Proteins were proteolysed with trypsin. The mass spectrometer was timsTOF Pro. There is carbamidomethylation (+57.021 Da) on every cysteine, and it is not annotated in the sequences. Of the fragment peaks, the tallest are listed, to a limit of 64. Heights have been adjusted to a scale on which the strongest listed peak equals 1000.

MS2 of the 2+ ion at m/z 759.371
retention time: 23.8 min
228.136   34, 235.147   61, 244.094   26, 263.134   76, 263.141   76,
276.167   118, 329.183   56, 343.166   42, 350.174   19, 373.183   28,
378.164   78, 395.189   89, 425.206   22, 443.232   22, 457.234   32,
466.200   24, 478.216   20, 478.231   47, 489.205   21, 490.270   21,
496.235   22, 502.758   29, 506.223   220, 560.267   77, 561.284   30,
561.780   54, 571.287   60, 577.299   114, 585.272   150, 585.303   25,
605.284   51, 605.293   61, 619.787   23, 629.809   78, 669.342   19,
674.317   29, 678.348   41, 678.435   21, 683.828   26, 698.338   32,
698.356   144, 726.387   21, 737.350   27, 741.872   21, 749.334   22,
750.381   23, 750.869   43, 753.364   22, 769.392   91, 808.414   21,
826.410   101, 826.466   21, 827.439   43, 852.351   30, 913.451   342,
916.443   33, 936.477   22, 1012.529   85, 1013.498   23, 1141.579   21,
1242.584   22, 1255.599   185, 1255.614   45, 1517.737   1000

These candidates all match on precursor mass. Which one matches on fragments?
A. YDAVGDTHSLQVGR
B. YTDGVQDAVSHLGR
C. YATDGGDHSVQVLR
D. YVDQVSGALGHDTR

The answer is D.

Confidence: 99%
Peak identities:
mz,ion
276.167,y2+
585.272,y5+
698.356,y6+
769.392,y7+
826.410,y8+
913.451,y9+
457.234,y9++
1012.529,y10+
1255.599,y12+
263.141,b2+
378.164,b3+
506.223,b4+
605.293,b5+
749.334,b7+
1242.584,b12+
373.183,y3-H2O+
808.414,y8-H2O+
561.780,y11-H2O++
619.787,y12-NH3++
489.205,b4-NH3+
674.317,b6-H2O+
916.443,b9-NH3+
235.147,a2+
350.174,a3+
478.231,a4+
577.299,a5+
750.869,precursor-NH3++
1517.737,precursor+
228.136,internal QV
244.094,internal DQ
329.183,internal SGAL